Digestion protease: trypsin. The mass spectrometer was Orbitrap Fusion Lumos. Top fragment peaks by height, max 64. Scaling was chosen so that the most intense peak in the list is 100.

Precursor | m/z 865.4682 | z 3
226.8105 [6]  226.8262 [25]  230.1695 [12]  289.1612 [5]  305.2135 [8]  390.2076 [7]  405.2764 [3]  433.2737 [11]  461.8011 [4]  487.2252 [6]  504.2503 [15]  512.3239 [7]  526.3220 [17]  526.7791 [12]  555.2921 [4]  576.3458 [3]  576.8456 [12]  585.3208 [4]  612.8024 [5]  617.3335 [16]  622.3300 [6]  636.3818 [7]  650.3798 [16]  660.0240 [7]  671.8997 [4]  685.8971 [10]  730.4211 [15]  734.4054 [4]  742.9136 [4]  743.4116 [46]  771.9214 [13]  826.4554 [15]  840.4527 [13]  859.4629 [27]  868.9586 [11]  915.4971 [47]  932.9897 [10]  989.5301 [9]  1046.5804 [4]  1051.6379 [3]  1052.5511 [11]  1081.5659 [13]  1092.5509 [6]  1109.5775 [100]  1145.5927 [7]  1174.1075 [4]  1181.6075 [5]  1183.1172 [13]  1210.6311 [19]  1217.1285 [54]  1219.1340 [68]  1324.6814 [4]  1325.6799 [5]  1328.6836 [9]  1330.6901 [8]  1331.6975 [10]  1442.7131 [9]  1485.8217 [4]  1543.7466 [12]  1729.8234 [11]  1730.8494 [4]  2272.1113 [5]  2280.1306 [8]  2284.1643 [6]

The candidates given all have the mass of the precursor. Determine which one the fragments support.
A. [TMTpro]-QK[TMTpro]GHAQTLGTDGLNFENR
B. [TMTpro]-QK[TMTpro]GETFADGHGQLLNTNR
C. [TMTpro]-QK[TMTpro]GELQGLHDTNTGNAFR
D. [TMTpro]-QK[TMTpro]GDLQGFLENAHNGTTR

Answer: B ([TMTpro]-QK[TMTpro]GETFADGHGQLLNTNR).

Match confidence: near certain
Annotated peaks: {"289.1612": "y2", "305.2135": "cleaved tag", "390.2076": "y3", "405.2764": "a1", "433.2737": "b1", "461.8011": "b3²⁺", "487.2252": "y4-NH3", "504.2503": "y4", "526.3220": "b4²⁺", "526.7791": "y9²⁺", "555.2921": "y10²⁺", "576.8456": "b5²⁺", "612.8024": "y11²⁺", "617.3335": "y5", "650.3798": "b6²⁺", "685.8971": "b7²⁺", "730.4211": "y6", "734.4054": "b8-H2O²⁺", "743.4116": "b8²⁺", "771.9214": "b9²⁺", "840.4527": "b10²⁺", "859.4629": "precursor-H2O³⁺", "868.9586": "b11²⁺", "915.4971": "y8", "932.9897": "b12²⁺", "989.5301": "b13²⁺", "1051.6379": "b4", "1052.5511": "y9", "1081.5659": "y17²⁺", "1092.5509": "y10-NH3", "1109.5775": "y10", "1210.6311": "b17²⁺", "1442.7131": "y13", "1485.8217": "b8", "1543.7466": "y14", "1729.8234": "y16"}